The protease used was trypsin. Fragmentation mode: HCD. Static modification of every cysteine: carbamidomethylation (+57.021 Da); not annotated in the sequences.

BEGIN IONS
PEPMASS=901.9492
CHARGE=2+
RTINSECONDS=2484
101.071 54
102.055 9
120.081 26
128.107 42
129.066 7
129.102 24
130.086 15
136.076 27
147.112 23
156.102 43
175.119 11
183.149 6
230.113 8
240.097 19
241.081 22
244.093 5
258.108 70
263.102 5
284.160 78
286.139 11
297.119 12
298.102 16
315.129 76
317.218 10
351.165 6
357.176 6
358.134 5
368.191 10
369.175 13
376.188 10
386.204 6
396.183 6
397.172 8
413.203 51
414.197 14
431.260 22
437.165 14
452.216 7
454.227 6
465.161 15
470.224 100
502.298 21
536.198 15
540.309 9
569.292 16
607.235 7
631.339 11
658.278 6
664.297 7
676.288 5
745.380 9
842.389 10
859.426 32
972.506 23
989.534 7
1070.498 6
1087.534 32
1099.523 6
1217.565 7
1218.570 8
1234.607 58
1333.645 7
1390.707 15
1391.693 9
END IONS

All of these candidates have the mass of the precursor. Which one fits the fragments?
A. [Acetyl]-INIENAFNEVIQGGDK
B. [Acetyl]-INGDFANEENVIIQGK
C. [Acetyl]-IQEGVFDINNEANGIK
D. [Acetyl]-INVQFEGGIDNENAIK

C ([Acetyl]-IQEGVFDINNEANGIK). Matched b and y ions: 3 for A, 2 for B, 15 for C and 2 for D.

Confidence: almost certain
Peak assignments: y1 (147.112) | y3 (317.218) | y4 (431.260) | y5 (502.298) | y6 (631.339) | y7 (745.380) | y8 (859.426) | y9 (972.506) | y10 (1087.534) | y11 (1234.607) | b1 (156.102) | b2 (284.160) | b3 (413.203) | b4 (470.224) | b5 (569.292) | y1-H2O (129.102) | y1-NH3 (130.086) | b4-H2O (452.216) | a1 (128.107) | int QE-CO (230.113) | int QE-H2O (240.097) | int NE (244.093) | int QE (258.108) | int FD (263.102) | int EGV (286.139) | int QEG-H2O (297.119) | int QEG (315.129) | int NNE (358.134) | int FDI (376.188) | int QEGV (414.197) | immonium Q (101.071) | immonium E (102.055) | immonium F (120.081)